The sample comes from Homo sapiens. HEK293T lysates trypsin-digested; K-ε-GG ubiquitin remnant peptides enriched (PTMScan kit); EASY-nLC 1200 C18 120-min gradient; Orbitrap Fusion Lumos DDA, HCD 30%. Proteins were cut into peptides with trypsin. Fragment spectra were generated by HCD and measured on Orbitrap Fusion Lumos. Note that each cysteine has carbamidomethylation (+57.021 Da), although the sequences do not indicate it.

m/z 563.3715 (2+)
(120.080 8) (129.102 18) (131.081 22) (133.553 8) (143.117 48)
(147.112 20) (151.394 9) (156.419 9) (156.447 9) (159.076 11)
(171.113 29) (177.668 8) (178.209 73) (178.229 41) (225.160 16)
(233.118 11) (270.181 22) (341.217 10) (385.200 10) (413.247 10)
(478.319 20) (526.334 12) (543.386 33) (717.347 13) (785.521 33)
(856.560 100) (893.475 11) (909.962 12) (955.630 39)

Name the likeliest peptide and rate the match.
- GLVAK[GG]GLLLK	0.90
- GLVAK[GG]GLLIK	0.05

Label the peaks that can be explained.
y1-18 129.102
a2 143.117
y1 147.112
b2 171.113
b3 270.181
b4 341.217
internal VAK[GG] 413.247
y8(2+) 478.319
internal LVAK[GG] 526.334
y5 543.386
y6 785.521
y7 856.560
y8 955.630

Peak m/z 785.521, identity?
m/z 785.521 is assigned as y6, that is, the last 6 residues (KGLLLK), charge 1+.

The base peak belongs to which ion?
Ion: y7. m/z: 856.560. Corresponds to the last 7 residues (AKGLLLK), charge 1+.

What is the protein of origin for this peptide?
Interleukin enhancer-binding factor 3 (ILF3, Q12906), residues 96 to 105 (not unique: other genes encoding it, 1).